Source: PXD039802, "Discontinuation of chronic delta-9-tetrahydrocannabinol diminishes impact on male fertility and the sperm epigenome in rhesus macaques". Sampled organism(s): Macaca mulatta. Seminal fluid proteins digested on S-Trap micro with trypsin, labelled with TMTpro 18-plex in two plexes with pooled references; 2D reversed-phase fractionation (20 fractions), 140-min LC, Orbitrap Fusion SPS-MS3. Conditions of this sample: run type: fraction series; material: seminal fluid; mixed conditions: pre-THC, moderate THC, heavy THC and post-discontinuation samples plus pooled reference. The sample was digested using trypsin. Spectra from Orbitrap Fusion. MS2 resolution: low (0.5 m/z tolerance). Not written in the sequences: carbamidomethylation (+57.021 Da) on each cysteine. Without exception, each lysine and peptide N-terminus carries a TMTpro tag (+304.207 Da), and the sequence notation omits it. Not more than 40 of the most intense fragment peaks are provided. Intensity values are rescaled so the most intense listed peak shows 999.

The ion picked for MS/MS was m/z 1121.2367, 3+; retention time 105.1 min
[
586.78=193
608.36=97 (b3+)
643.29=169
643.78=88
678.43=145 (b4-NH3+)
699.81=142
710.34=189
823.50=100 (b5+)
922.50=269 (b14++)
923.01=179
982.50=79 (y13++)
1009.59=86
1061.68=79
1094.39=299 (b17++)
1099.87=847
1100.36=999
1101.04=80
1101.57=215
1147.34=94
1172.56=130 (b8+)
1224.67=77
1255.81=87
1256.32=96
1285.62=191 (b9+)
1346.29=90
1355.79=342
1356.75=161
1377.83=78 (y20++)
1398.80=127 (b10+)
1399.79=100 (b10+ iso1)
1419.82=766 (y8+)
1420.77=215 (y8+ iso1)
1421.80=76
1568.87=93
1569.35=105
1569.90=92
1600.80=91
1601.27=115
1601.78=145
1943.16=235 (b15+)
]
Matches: {"TSDSQYDALIMSNLVPM(ox)YEEFRK": 0.90}
Mods: oxidation on M17 | Calculated mass: 3360.6867 Da | Precursor error: +0.5 ppm | Share of listed intensity explained: 36% | Bond coverage: 8 of 22 | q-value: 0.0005 | Measured neutral mass: 3360.688 Da | Order not shown by the fragments: T1-D3, S4-Q5, Y6-A8, M11-L14, P16-M17, Y18-K23